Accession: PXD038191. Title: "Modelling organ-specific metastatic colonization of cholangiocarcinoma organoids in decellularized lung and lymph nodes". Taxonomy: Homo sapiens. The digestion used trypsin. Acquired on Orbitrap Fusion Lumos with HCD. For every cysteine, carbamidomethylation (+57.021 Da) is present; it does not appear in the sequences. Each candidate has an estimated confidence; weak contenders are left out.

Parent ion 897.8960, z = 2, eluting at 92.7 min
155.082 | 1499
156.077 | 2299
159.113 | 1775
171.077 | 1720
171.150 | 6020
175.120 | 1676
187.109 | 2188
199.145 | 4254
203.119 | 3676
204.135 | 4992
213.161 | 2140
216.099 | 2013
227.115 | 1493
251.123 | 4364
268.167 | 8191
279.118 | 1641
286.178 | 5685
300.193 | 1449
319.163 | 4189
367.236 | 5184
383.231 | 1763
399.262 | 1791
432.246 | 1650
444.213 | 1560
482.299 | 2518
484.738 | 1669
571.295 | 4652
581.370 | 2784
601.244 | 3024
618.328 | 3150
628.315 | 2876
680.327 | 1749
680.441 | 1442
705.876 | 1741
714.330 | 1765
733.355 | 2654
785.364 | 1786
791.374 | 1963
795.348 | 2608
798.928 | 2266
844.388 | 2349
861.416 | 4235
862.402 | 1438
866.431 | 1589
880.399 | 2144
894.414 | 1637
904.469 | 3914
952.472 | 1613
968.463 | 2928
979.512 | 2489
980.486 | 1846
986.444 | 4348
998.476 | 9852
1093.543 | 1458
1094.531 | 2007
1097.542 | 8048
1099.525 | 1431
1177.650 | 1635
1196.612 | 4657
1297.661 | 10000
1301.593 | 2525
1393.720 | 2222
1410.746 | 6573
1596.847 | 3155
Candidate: FMSQSDISNAIDQMAH (confidence 90%)
Modified residues: none; Calculated mass: 1793.7713 Da; Bonds covered: 9 of 15; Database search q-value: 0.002; Protein: Collagen alpha-6(VI) chain (COL6A6, A6NMZ7); Location: 679-694; Measured neutral mass: 1793.777 Da; Specificity: one end was not made by the enzyme
Peak annotations:
ion	m/z
a2	251.12
y9	986.44
y5	601.24
y12	1301.59
y1	156.08
y7	785.36
y6	714.33
b2	279.12
y2	227.12
y10	1099.53